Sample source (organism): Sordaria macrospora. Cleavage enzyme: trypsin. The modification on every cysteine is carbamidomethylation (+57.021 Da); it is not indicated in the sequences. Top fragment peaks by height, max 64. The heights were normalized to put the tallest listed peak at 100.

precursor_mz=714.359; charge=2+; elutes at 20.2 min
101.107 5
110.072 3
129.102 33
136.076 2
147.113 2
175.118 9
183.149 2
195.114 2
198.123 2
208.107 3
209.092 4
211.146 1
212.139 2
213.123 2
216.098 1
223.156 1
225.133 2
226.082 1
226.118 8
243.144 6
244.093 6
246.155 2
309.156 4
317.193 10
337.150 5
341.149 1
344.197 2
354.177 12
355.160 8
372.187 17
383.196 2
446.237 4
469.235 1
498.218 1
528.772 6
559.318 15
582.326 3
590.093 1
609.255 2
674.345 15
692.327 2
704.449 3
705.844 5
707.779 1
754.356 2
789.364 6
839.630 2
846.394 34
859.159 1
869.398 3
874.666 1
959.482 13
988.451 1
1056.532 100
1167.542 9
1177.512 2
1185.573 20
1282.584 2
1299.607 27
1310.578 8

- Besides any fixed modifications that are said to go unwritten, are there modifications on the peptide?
  No, nothing to report.

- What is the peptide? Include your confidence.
  - KNEPIGDDIEAAR - 99%

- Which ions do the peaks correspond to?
  175.118 [y1] | 246.155 [y2] | 317.193 [y3] | 446.237 [y4] | 559.318 [y5] | 674.345 [y6] | 789.364 [y7] | 846.394 [y8] | 959.482 [y9] | 1056.532 [y10] | 528.772 [y10 2+] | 1185.573 [y11] | 1299.607 [y12] | 243.144 [b2] | 372.187 [b3] | 469.235 [b4] | 582.326 [b5] | 869.398 [b8] | 1282.584 [y12-NH3] | 225.133 [b2-H2O] | 226.118 [b2-NH3] | 354.177 [b3-H2O] | 355.160 [b3-NH3] | 101.107 [a1] | 344.197 [a3] | 705.844 [parent-NH3 2+] | 183.149 [PI-CO internal] | 211.146 [PI internal] | 216.098 [NE-CO internal] | 226.082 [NE-H2O internal] | 244.093 [NE internal] | 498.218 [PIGDD internal]

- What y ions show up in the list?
  y1, y2, y3, y4, y5, y6, y7, y8, y9, y10, y11 and y12.